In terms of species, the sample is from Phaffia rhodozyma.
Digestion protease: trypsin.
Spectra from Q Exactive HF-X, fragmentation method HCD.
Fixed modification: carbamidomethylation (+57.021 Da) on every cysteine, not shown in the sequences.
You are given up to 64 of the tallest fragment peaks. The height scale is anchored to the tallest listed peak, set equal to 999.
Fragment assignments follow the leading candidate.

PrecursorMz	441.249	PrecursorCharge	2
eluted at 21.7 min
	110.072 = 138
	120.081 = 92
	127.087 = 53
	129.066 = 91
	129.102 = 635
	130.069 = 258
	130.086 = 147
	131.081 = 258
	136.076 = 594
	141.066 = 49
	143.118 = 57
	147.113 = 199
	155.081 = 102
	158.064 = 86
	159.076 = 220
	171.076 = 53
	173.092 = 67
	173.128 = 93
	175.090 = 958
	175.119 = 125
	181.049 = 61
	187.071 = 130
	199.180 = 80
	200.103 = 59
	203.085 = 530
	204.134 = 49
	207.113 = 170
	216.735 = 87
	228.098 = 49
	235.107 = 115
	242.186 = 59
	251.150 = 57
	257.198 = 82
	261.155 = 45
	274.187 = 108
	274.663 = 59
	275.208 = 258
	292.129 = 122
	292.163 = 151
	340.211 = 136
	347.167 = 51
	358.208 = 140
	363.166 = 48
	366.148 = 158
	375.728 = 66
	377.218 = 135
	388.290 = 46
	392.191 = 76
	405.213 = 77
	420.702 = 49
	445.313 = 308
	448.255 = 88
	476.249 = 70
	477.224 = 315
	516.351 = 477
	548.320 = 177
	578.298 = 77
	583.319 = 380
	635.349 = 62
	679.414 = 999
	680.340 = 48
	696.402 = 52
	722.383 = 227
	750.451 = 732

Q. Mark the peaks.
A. 679.414 -> y6; 175.090 -> a2; 750.451 -> y7; 129.102 -> y1-H2O; 136.076 -> immonium Y; 203.085 -> b2; 516.351 -> y5; 445.313 -> y4; 275.208 -> y2; 147.113 -> y1; 207.113 -> int(AY-CO); 366.148 -> b3; 130.086 -> y1-NH3; 340.211 -> y6 2+; 292.129 -> int(YAG); 235.107 -> int(AY); 129.066 -> int(AG); 257.198 -> y2-H2O; 405.213 -> int(YAGL); 375.728 -> y7 2+; 242.186 -> int(LK); 363.166 -> int(AYAG); 388.290 -> y3

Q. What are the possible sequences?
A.
1. MAYAGLKK (99%)

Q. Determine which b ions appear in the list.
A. b2 and b3.

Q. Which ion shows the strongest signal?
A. mz=679.414; ion=y6; description=the last 6 residues (YAGLKK), charge 1+